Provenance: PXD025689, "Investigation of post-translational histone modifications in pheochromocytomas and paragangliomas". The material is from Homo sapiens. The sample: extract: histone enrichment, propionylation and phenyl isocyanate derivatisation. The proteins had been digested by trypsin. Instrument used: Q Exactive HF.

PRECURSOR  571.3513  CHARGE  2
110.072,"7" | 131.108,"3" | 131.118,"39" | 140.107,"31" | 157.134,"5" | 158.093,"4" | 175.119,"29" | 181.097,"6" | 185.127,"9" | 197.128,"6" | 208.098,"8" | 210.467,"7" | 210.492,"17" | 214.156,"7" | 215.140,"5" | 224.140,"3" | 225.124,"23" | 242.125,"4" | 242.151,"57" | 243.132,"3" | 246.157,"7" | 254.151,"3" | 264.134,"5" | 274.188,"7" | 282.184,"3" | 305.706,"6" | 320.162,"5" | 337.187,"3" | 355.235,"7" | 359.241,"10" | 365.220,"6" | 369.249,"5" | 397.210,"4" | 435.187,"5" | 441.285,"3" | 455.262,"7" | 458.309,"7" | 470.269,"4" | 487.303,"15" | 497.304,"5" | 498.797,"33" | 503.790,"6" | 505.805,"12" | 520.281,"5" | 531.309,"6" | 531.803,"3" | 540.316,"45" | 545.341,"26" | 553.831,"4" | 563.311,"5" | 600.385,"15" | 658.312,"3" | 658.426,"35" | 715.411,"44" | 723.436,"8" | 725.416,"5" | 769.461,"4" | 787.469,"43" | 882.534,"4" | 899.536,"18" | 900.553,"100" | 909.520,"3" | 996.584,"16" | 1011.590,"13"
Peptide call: LQLELSK[Propionyl]VR (90%)
Modified residues: propionylation on K7 | Molecular formula: C51H92N14O15 | Mass error: +1.2 ppm | Intensity explained: 46% | Cleavages seen: 7 of 8 | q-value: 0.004 | Source protein: Prelamin-A/C (LMNA, P02545) | Location: 102-110 | Observed mass: 1140.688 Da | Residues the ladder does not order: L1-Q2
Fragment ions: {"y7": 900.553, "b2": 242.151, "y6": 787.469, "y5": 658.426, "y1": 175.119, "y4": 545.341, "b2-NH3": 225.124, "y8-NH3": 1011.590, "y8-H2O++": 505.805, "b3": 355.235, "a2": 214.156, "y2": 274.188, "y3": 458.309, "internal-LE-CO": 215.140, "y1-NH3": 158.093, "y6-H2O": 769.461, "y7-H2O": 882.534, "internal-LE": 243.132, "b2-H2O": 224.140, "y3-NH3": 441.285}